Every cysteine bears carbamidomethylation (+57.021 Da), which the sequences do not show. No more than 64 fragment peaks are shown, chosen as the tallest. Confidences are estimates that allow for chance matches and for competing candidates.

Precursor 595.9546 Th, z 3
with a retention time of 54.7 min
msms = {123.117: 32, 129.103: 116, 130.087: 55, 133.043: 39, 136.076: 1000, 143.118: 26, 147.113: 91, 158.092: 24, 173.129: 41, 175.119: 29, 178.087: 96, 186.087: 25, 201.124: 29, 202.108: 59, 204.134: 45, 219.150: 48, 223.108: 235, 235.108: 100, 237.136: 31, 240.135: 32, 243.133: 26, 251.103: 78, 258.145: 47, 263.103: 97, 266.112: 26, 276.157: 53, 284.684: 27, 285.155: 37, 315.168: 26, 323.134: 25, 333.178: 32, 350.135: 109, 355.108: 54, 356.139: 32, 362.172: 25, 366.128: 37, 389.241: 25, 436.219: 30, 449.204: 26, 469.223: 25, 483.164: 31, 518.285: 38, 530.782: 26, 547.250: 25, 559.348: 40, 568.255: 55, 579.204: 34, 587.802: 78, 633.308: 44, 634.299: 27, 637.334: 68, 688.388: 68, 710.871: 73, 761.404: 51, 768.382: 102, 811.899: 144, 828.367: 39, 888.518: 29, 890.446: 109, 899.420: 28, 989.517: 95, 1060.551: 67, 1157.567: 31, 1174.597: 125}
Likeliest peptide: YSDFVNAVEKDEIEK
Match probability: 99%
Mods: none; Elemental formula: C79H120N18O29; Calculated mass: 1784.8469 Da; Precursor mass error: -2.7 ppm; Share of listed intensity explained: 74%; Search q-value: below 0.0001; Source protein: FtsH protease (FTSH, D8LBE1); Residues: 131-145; Measured neutral mass: 1784.842 Da
Peak identities: y1 147.11 | y2 276.16 | y3 389.24 | y4 518.29 | y5 633.31 | y6 761.40 | y7 890.45 | y8 989.52 | y9 1060.55 | y9++ 530.78 | y10 1174.60 | y10++ 587.80 | y11++ 637.33 | y12++ 710.87 | y13++ 768.38 | y14++ 811.90 | b2 251.10 | b3 366.13 | y1-H2O 129.10 | y1-NH3 130.09 | y2-H2O 258.15 | y10-NH3 1157.57 | a2 223.11 | int. NA-CO 158.09 | int. NA 186.09 | int. DF-CO 235.11 | int. EI 243.13 | int. DF 263.10 | int. VNA 285.16 | int. SDF 350.14 | int. DFV 362.17 | int. SDFV 449.20 | immonium Y 136.08
Likely also present: MSHISTGGGASLELLEGK/3 at m/z 596.31, with y2 204.13 | y3 333.18 | b3 356.14 | b4 469.22 | y5 559.35 | y6 688.39 | b9 828.37

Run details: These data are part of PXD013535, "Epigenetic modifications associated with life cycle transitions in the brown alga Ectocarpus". Organism(s): Ectocarpus siliculosus. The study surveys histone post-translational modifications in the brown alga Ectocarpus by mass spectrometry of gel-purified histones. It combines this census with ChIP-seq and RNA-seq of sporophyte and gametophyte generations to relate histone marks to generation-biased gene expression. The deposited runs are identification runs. Sample conditions: strain: Ec32; material: histones from isolated nuclei; extract: acid-extracted histones, SDS-PAGE gel band, protease digest. The proteins were cleaved with trypsin. Fragmentation was carried out by HCD, with Q Exactive HF-X as the instrument.